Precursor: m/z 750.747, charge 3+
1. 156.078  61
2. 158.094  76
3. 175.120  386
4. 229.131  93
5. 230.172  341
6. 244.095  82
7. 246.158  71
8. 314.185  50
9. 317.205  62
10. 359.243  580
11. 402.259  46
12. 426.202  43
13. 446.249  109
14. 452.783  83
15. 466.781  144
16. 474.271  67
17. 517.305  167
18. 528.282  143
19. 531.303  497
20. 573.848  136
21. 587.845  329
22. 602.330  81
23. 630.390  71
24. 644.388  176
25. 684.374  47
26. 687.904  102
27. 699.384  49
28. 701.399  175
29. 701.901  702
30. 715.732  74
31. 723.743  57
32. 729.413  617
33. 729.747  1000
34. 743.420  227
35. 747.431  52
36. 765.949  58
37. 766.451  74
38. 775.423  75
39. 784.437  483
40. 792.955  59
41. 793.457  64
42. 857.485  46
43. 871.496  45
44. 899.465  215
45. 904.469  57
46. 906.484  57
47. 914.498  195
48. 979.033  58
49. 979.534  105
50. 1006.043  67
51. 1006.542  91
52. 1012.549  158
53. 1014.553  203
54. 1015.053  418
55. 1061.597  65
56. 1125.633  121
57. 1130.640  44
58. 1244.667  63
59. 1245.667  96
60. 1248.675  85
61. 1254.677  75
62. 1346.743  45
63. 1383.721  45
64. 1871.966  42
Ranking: {"[TMT6plex]-SEK[TMT6plex]EELLDM[Oxidation]VQDIAR": "near certain"}
Molecular formula: C90[13C]8H166N22[15N]2O33S | Intensity explained: 67% | Organism: Desulfitobacterium hafniense | Observed mass: 2249.219 Da
Fragment ions:
m/z 175.12: y1
m/z 246.16: y2
m/z 359.24: y3
m/z 474.27: y4
m/z 602.33: y5
m/z 701.40: y6
m/z 317.21: b1
m/z 446.25: b2
m/z 402.26: b3 2+
m/z 466.78: b4 2+
m/z 1061.60: b5
m/z 531.30: b5 2+
m/z 587.85: b6 2+
m/z 644.39: b7 2+
m/z 701.90: b8 2+
m/z 775.42: b9 2+
m/z 158.09: y1-NH3
m/z 229.13: y2-NH3
m/z 684.37: y6-NH3
m/z 784.44: y7-CH4SO
m/z 899.47: y8-CH4SO
m/z 1012.55: y9-CH4SO
m/z 1125.63: y10-CH4SO
m/z 1254.68: y11-CH4SO
m/z 1383.72: y12-CH4SO
m/z 729.41: parent-CH4SO 3+
m/z 230.17: whole tag
m/z 729.75: parent-CH4SO 3+ isotope

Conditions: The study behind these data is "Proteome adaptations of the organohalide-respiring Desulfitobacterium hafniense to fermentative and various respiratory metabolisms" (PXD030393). Sample organism: Desulfitobacterium hafniense DCB-2. Proteins were proteolysed with trypsin. The instrument was Orbitrap Fusion Lumos, and the fragmentation method was HCD.